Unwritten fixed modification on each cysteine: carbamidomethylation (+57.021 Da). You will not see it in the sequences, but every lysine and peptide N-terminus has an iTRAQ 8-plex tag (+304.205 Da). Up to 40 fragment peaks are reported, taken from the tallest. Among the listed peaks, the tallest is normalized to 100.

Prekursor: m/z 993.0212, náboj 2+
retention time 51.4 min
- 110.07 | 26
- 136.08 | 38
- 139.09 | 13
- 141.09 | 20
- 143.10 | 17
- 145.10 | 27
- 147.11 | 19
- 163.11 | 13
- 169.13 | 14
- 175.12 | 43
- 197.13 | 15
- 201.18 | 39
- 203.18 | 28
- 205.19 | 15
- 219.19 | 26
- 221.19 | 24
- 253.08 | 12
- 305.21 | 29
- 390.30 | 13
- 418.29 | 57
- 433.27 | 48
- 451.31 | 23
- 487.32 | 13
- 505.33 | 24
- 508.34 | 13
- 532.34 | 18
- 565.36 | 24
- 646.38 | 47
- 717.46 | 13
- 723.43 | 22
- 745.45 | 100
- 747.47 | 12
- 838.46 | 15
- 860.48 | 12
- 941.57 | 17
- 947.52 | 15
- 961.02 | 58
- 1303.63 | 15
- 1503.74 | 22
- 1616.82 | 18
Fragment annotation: 175.12 -> y(1); 418.29 -> b(1); 505.33 -> b(2); 1303.63 -> y(11)-CH4SO; 1503.74 -> y(13)-CH4SO; 487.32 -> b(2)-H2O; 390.30 -> a(1); 961.02 -> prec-CH4SO++
Ranking: {"LSIGEEQLINFM(+15.99)DR": 0.60, "something unlisted": 0.40}

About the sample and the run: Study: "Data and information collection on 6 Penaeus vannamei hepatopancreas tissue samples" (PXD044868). Sampled organism(s): Penaeus vannamei. The peptides result from digestion with trypsin. These spectra were measured on Q Exactive HF.